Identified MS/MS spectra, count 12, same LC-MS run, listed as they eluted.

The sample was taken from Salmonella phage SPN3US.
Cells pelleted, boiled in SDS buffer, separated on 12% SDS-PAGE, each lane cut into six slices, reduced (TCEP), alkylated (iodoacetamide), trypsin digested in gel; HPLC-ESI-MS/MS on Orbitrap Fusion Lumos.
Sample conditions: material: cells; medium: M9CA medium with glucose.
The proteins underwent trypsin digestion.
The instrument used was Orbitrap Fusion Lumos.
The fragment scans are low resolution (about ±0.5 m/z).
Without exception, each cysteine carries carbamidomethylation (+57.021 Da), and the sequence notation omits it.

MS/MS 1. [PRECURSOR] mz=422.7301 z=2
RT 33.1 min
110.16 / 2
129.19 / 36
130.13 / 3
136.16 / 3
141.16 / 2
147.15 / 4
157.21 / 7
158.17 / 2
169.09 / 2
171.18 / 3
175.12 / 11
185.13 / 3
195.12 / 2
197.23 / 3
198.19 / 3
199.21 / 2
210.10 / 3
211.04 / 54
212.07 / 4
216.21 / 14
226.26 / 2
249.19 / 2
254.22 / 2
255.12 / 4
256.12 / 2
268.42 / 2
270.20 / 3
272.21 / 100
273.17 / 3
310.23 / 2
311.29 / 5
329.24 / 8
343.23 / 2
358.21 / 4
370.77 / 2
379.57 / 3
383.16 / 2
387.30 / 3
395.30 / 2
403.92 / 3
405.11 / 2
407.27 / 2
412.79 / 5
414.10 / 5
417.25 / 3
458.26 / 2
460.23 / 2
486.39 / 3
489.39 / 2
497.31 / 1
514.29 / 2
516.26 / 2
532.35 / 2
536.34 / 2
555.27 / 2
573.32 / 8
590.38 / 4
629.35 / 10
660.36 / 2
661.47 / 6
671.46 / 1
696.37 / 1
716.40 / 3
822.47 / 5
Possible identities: {"SKIEDPR": 0.99}
Mods: none
Precursor error: +0.7 ppm
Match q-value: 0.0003
Observed mass: 843.446 Da
Order taken from the database: S1-K2
Annotated peaks:
y_1-H2O 157.21
y_1 175.12
b_2-H2O 198.19
b_2 216.21
y_2-H2O 254.22
y_2-NH3 255.12
y_2 272.21
b_3-H2O 311.29
b_3 329.24
y_3 387.30
b_4 458.26
y_4 516.26
b_5 573.32
y_5 629.35

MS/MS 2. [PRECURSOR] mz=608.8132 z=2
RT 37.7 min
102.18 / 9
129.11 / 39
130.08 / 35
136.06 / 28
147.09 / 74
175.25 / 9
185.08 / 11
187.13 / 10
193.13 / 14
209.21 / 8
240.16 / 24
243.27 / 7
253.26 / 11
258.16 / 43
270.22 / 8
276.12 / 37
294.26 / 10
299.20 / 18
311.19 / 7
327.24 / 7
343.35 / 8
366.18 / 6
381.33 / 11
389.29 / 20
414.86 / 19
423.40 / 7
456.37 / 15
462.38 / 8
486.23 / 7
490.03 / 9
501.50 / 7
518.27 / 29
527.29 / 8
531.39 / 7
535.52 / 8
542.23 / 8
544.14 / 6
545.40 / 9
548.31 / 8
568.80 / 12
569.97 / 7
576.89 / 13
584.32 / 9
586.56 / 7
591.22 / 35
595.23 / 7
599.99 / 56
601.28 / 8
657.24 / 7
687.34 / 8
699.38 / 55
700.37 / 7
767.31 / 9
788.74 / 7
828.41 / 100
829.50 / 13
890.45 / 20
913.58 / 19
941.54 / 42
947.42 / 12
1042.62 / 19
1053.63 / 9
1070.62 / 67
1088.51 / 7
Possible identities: {"IRGEQDELEK": 0.99}
Mods: none
Precursor error: +1.9 ppm
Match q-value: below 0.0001
Observed mass: 1215.612 Da
Order taken from the database: I1-R2
Annotated peaks:
y_1-H2O 129.11
y_1 147.09
b_2-NH3 253.26
y_2-H2O 258.16
b_2 270.22
y_2 276.12
a_3 299.20
b_3 327.24
y_6++ 381.33
y_3 389.29
b_7++ 414.86
b_4 456.37
y_4 518.27
b_5 584.32
precursor-H2O++ 599.99
b_6 699.38
b_6 isotope 700.37
b_7 828.41
b_7 isotope 829.50
y_7 890.45
b_8 941.54
y_8 947.42
b_9 1070.62

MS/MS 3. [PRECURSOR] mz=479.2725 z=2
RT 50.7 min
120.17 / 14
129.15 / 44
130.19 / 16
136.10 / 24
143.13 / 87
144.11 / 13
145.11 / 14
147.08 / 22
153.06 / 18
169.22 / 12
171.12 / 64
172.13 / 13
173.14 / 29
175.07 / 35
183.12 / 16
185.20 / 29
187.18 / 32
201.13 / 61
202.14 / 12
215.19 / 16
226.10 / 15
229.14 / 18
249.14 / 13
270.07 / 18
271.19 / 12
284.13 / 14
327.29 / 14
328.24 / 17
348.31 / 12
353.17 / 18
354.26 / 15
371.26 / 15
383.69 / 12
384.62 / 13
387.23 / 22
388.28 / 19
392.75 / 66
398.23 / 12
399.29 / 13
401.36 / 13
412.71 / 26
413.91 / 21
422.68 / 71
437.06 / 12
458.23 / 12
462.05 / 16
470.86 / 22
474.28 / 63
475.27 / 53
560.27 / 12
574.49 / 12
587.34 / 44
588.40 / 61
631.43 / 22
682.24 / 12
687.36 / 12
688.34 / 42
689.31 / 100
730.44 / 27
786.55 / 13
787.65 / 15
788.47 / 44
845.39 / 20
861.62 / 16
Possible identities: {"GIVTISPDR": 0.99}
Mods: none
Precursor error: +1.4 ppm
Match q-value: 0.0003
Protein's organism: Salmonella phage
Observed mass: 956.530 Da
Order taken from the database: G1-I2, P7-D8
Annotated peaks:
a_2 143.13
b_2-H2O 153.06
b_2 171.12
y_1 175.07
b_3 270.07
b_4-H2O 353.17
b_4 371.26
y_3 387.23
y_4 474.28
y_5 587.34
y_6 688.34

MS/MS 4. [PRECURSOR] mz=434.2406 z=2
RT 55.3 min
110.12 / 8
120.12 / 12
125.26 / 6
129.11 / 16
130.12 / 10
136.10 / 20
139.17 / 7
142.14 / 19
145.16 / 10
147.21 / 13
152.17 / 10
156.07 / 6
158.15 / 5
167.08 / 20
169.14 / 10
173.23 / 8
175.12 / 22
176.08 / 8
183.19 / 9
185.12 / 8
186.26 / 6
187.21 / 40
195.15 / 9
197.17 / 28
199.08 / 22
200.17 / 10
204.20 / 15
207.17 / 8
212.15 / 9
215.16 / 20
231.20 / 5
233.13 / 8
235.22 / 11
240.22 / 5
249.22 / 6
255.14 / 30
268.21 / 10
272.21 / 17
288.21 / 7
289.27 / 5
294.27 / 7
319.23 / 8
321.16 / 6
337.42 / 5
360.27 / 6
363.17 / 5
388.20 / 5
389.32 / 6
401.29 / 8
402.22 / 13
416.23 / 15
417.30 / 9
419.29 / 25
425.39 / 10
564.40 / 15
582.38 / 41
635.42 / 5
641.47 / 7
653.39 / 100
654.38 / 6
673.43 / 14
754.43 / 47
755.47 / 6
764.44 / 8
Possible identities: {"LTAYFPR": 0.99}
Mods: none
Precursor error: +1.9 ppm
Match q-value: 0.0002
Observed mass: 866.467 Da
Order taken from the database: none
Annotated peaks:
imm F 120.12
imm Y 136.10
y_1-NH3 158.15
y_1 175.12
a_2 187.21
b_2-H2O 197.17
b_2 215.16
y_2-NH3 255.14
b_3-H2O 268.21
y_2 272.21
y_3-H2O 401.29
y_3-NH3 402.22
y_3 419.29
precursor-H2O++ 425.39
y_4 582.38
y_5-H2O 635.42
y_5 653.39
y_5 isotope 654.38
y_6 754.43
y_6 isotope 755.47

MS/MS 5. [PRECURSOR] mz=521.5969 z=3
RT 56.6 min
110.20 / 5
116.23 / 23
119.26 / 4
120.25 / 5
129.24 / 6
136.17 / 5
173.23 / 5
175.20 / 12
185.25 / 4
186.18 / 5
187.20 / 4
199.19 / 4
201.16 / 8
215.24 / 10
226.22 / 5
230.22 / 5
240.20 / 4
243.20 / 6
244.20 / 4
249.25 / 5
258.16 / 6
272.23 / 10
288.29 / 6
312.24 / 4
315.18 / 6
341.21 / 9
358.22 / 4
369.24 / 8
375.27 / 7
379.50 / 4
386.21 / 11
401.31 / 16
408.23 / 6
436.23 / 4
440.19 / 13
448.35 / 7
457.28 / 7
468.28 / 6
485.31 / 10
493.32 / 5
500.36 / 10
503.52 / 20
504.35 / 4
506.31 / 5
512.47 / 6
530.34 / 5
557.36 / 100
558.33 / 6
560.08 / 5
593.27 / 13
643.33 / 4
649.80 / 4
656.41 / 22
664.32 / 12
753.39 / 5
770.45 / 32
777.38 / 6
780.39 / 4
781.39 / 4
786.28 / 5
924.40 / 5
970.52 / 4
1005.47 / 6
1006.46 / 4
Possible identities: {"TQGNHTFLASMLSR": 0.99}
Mods: none
Precursor error: +1.1 ppm
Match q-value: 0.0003
Protein's organism: Salmonella phage
Observed mass: 1561.769 Da
Order taken from the database: T1-Q2, G3-N4, H5-T6, L12-S13
Annotated peaks:
imm H 110.20
imm F 120.25
y_1 175.20
b_4++ 201.16
b_2 230.22
y_3-NH3 358.22
y_3 375.27
b_4 401.31
y_4 506.31
y_5 593.27
y_6 664.32
y_7 777.38
b_7 786.28
y_8 924.40
b_9 970.52

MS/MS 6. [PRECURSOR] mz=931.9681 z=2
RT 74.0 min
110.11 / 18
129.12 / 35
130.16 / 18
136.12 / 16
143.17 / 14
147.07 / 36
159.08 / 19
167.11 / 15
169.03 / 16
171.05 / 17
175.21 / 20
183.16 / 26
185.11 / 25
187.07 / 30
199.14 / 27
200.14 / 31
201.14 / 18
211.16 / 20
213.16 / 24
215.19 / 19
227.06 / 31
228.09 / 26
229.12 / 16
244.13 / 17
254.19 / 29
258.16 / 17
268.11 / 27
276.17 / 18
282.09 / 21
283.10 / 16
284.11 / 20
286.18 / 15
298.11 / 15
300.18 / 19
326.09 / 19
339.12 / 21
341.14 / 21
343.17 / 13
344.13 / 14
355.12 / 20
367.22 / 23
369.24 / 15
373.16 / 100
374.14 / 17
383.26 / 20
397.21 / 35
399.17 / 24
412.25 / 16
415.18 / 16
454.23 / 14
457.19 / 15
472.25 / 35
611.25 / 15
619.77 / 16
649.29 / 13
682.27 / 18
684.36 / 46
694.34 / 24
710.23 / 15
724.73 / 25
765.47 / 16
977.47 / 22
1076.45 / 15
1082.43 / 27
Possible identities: {"EGIDPLGVFNHPDVPEK": 0.99}
Mods: none
Precursor error: +0.3 ppm
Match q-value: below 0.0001
Protein's organism: Salmonella phage
Observed mass: 1861.922 Da
Order taken from the database: E1-G2, P5-L6, F9-H11, P12-D13
Annotated peaks:
imm H 110.11
y_1-H2O 129.12
y_1 147.07
a_2 159.08
b_2-H2O 169.03
b_2 187.07
y_2-H2O 258.16
y_2 276.17
b_3-H2O 282.09
b_3 300.18
y_3 373.16
y_3 isotope 374.14
b_4-H2O 397.21
b_4 415.18
y_4-H2O 454.23
y_4 472.25
y_11++ 619.77
b_7 682.27
y_6 684.36
y_9 1082.43

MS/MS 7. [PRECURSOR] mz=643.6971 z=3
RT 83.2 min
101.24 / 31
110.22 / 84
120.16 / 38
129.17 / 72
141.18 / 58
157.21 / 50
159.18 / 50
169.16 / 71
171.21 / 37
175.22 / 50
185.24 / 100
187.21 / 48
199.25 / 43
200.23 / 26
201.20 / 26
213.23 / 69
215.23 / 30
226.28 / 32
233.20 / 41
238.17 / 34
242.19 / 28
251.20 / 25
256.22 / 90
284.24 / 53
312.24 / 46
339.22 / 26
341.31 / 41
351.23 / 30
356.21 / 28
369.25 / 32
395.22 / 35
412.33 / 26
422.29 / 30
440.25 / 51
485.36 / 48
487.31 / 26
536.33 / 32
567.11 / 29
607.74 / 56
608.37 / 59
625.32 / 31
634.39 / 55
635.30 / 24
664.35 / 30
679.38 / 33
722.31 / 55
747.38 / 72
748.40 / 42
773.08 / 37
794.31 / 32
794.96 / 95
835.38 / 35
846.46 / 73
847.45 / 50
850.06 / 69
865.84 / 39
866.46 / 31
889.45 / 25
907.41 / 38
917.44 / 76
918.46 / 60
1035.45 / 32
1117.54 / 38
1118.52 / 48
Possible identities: {"VLQPDVLEKLDLEVYR": 0.99}
Mods: none
Precursor error: +3.9 ppm
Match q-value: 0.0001
Protein's organism: Salmonella phage
Observed mass: 1928.069 Da
Order taken from the database: V1-L2, P4-E8, L12-Y15
Annotated peaks:
y_1 175.22
a_2 185.24
b_2 213.23
b_3 341.31
y_14-H2O+++ 567.11
y_5 679.38
b_13++ or b_7-H2O 747.38
y_6 794.31
y_13++ 794.96
y_7-H2O 889.45
y_7 907.41
y_8 1035.45

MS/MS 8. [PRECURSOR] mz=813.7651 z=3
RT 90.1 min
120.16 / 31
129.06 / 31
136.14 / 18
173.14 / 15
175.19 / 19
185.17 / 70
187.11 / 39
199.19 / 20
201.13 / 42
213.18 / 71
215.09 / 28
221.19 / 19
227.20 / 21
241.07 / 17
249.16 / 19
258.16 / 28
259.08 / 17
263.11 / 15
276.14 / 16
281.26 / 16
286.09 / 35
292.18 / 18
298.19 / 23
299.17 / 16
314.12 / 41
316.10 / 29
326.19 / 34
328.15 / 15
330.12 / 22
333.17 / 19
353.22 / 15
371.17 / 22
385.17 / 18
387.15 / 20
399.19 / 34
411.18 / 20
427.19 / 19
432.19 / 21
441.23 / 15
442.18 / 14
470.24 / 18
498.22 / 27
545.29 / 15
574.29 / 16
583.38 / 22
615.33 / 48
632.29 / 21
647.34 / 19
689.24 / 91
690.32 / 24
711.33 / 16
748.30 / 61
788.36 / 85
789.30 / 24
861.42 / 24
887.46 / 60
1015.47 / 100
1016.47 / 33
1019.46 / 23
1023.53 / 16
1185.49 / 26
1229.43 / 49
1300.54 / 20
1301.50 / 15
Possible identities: {"AEIIYQYPLDLTGTLTSNAVTR": 0.90}
Mods: none
Precursor error: +1.7 ppm
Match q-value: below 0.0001
Protein's organism: Salmonella phage
Observed mass: 2438.273 Da
Order taken from the database: A1-E2, Y5-T12, G13-L15, S17-V20
Annotated peaks:
imm Y 136.14
a_2 173.14
y_1 175.19
b_2 201.13
y_2-H2O 258.16
y_2 276.14
a_3 286.09
b_3 314.12
b_4 427.19
y_6 647.34
b_12++ 711.33
y_7 748.30
y_8 or y_16++ 861.42
y_10 1019.46

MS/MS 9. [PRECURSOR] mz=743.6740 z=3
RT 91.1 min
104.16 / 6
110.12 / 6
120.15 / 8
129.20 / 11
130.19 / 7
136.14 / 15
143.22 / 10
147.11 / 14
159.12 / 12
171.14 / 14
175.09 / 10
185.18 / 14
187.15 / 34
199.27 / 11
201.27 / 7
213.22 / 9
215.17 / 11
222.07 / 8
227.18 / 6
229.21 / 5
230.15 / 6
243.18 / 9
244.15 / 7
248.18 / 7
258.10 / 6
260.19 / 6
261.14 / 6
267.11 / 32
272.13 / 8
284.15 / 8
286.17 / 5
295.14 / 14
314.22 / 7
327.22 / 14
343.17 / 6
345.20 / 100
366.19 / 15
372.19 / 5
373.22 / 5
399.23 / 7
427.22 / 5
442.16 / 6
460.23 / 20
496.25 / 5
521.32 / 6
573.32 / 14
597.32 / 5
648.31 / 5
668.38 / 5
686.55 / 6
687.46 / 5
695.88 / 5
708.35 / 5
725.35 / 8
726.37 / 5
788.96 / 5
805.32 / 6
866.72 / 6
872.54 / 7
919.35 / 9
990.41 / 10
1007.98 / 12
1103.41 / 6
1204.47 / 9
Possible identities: {"MYAMGVDAWTLANHFSQMR": 0.99}
Mods: none
Precursor error: +1.6 ppm
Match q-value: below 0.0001
Observed mass: 2228.000 Da
Order taken from the database: M1-Y2, M4-V6, D7-A8, S16-M18
Annotated peaks:
imm H 110.12
imm F 120.15
imm Y 136.14
imm W 159.12
y_1 175.09
a_2 267.11
b_2 295.14
b_6++ 327.22
b_3 366.19
y_7++ 460.23
y_4 521.32
y_5 668.38
y_11++ 695.88
y_13++ 788.96
y_6 805.32
y_7 919.35
y_8 990.41
y_9 1103.41
y_10 1204.47

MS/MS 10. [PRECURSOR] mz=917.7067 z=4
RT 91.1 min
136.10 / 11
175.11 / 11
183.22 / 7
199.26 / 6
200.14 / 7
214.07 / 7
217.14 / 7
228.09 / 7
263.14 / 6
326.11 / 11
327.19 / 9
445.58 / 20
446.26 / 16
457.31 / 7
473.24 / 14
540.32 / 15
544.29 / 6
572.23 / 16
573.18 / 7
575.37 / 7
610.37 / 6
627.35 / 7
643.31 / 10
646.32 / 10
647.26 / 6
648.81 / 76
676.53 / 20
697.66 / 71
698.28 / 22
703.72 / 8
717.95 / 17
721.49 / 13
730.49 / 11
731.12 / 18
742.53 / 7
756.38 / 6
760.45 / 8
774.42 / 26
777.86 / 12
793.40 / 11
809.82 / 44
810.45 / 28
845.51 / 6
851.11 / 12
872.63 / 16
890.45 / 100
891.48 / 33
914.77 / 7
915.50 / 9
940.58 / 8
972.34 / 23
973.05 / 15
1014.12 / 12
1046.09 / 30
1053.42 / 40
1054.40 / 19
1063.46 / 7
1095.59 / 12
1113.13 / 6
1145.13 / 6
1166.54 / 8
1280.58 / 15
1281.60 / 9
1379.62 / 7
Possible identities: {"RGQDDAIM[+15.9949]EQHHIAPIDM[+15.9949]VVVNLYPFAETVAR": 0.99}
Mods: oxidation on M8 and oxidation on M18
Precursor error: +1.5 ppm
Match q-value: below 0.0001
Observed mass: 3666.798 Da
Order taken from the database: R1-G2, Q3-D4, M8-H12, P15-D17, T29-A31
Annotated peaks:
imm Y 136.10
y_1 175.11
b_2 214.07
y_2-H2O 228.09
y_4 446.26
b_4 457.31
a_5 544.29
b_5 572.23
b_5 isotope 573.18
y_5 575.37
b_6 643.31
y_6 646.32
b_17+++ 648.81
b_18+++ 697.66
b_12++ 717.95
b_7 756.38
b_13++ 774.42
y_7 793.40
b_14++ 809.82
b_23+++ 872.63
y_8 890.45
y_8 isotope 891.48
b_17++ 972.34
b_18++ 1046.09
y_9 1053.42
y_9 isotope 1054.40
b_19++ 1095.59
b_20++ 1145.13
y_10 1166.54
y_11 1280.58
y_11 isotope 1281.60
y_12 1379.62

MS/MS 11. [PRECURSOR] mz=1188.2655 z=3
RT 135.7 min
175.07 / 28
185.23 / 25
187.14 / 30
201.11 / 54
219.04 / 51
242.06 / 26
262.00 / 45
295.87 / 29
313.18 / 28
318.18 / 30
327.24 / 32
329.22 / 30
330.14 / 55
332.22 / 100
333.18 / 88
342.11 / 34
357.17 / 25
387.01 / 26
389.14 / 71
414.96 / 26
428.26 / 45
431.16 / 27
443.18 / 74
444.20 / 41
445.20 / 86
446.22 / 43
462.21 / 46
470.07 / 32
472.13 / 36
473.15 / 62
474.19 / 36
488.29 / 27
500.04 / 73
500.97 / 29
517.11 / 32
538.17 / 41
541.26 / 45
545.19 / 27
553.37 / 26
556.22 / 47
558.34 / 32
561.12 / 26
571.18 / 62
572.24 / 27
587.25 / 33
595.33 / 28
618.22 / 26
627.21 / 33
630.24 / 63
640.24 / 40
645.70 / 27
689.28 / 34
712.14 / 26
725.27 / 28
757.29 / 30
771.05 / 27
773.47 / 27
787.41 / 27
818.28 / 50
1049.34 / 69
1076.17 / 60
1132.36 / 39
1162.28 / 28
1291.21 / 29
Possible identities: {"ISELILATNPTVEGEATANYIAELCAEAGVEASR": 0.90}
Mods: only the fixed ones
Precursor error: +6.7 ppm
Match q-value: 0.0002
Observed mass: 3561.775 Da
Order taken from the database: I1-S2, L6-E23, C25-A26, E31-A32
Annotated peaks:
y_1 175.07
b_2 201.11
y_2 262.00
b_3 330.14
b_4 443.18
y_4 462.21
b_5 556.22
y_5 561.12
y_6 618.22
y_7 689.28
y_8 818.28
y_10 1049.34
y_11 1162.28

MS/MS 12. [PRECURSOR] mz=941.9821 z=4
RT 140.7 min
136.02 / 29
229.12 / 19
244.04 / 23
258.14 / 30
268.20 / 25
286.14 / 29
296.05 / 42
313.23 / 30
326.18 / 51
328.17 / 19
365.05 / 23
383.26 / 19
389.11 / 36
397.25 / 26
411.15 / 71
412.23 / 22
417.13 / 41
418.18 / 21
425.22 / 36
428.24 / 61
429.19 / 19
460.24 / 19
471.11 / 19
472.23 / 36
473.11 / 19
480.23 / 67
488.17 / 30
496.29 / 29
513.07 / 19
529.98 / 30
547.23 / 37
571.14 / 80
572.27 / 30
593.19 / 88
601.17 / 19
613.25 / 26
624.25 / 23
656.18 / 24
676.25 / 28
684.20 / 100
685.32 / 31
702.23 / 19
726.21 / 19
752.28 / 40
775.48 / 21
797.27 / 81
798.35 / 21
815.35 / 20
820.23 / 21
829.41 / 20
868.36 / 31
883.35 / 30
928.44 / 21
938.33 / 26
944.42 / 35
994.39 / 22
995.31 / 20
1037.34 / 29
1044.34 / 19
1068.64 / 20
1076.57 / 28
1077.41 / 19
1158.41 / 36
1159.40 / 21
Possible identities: {"[-17.0265]-QALDCLLAGCQAITLPLDVAQQMLNTPAVESAIEK": 0.90}
Mods: cyclisation to pyroglutamate on the N-terminus
Precursor error: +4.2 ppm
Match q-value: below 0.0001
Observed mass: 3763.899 Da
Order taken from the database: Q1-L3, G9-L24, P27-V29, I33-K35
Annotated peaks:
y_2-H2O 258.14
b_3 296.05
y_3 389.11
b_4 411.15
b_4 isotope 412.23
y_4 460.24
y_9++ 472.23
y_5 547.23
b_5 571.14
b_5 isotope 572.27
a_6 656.18
y_6 676.25
b_6 684.20
b_6 isotope 685.32
b_7 797.27
b_7 isotope 798.35
b_8 868.36
y_10 1044.34
y_20-H2O++ 1068.64
y_11 1158.41
y_11 isotope 1159.40